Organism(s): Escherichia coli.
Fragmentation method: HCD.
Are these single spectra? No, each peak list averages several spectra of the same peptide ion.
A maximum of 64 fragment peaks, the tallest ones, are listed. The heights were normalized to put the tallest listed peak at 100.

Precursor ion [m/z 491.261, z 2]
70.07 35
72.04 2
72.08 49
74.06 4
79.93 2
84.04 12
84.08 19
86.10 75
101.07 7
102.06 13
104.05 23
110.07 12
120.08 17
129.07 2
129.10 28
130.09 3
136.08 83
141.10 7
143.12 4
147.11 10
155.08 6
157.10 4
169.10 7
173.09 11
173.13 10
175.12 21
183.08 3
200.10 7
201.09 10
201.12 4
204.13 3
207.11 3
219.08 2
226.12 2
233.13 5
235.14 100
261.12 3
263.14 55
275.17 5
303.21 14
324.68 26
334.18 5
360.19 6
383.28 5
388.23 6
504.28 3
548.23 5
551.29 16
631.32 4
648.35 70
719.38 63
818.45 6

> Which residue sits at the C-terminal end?
R (arginine).

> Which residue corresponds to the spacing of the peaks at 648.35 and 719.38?
A difference of 71.03 is observed; it matches alanine (A), residue mass 71.04.

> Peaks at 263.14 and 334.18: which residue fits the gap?
The spacing comes out at 71.04. That corresponds to alanine (A), residue mass 71.04.

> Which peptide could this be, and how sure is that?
{"YVAPYVNR": 0.99}

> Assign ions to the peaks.
70.07 immonium P, 72.08 immonium V, 136.08 immonium Y, 141.10 int(AP-CO), 169.10 int(AP), 175.12 y1, 233.13 int(PY-CO), 235.14 a2, 261.12 int(PY), 263.14 b2, 324.68 y5^2, 334.18 b3, 360.19 y6^2, 388.23 y3, 551.29 y4, 631.32 y5-NH3, 648.35 y5, 719.38 y6, 818.45 y7

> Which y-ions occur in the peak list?
y1, y3, y4, y5, y6 and y7.

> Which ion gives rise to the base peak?
m/z 235.14 is a2: the first 2 residues (YV), charge 1+, minus CO.

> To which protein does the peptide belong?
Fructose-6-phosphate aldolase 1 (fsaA, P78055), residues 127 to 134 (shared; other genes: 1).